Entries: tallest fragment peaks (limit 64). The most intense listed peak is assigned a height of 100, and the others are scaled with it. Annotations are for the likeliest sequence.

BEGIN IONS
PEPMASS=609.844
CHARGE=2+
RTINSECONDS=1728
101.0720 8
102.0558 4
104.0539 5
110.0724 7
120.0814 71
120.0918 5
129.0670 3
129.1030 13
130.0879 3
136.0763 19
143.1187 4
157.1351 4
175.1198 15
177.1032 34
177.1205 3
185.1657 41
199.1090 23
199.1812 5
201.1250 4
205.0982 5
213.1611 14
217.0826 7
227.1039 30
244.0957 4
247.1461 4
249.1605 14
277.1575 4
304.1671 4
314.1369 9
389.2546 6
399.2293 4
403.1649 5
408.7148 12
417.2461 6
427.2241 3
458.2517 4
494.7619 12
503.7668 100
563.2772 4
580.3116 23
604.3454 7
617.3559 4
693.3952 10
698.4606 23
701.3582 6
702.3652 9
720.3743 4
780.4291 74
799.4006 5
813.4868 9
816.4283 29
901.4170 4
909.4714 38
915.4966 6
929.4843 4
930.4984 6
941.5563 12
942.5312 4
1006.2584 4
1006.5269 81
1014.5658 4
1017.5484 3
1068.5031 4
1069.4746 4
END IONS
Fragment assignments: y1 +R 175.1198; y3 +LE 417.2461; y4 +Y 580.3116; y5 +I 693.3952; y6 +S 780.4291; y7 +E 909.4714; y8 +P 1006.5269; y8^2+ 503.7668; b2 +VL 213.1611; y8-18^2+ 494.7619; a2 185.1657; PE-28 internal 199.1090; SI internal 201.1250; ES internal 217.0826; PE internal 227.1039; IY-28 internal 249.1605; IY internal 277.1575; PES internal 314.1369; LPES internal 427.2241; E immonium 102.0558; Y immonium 136.0763
Call: VLPESIYLER
ID confidence: confident
Intensity explained: 59%
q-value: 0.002
Termini: one end was not made by the enzyme
Order not fixed by the main ion series: V1-L2, L8-E9

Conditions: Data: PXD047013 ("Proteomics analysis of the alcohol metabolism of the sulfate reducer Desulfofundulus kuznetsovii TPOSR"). The sample material stems from Desulfofundulus sp. TPOSR. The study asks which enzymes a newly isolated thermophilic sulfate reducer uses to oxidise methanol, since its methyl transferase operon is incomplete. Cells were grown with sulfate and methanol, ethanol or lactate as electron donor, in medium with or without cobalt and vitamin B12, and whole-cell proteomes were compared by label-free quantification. Sample conditions: strain: TPOSR (DSM 110707); genome: GCF_011393055.1; material: cells; treatment: methanol (20 mM) as electron donor; time: mid-exponential phase. The digestion used trypsin. Instrument: Orbitrap Exploris 480, HCD.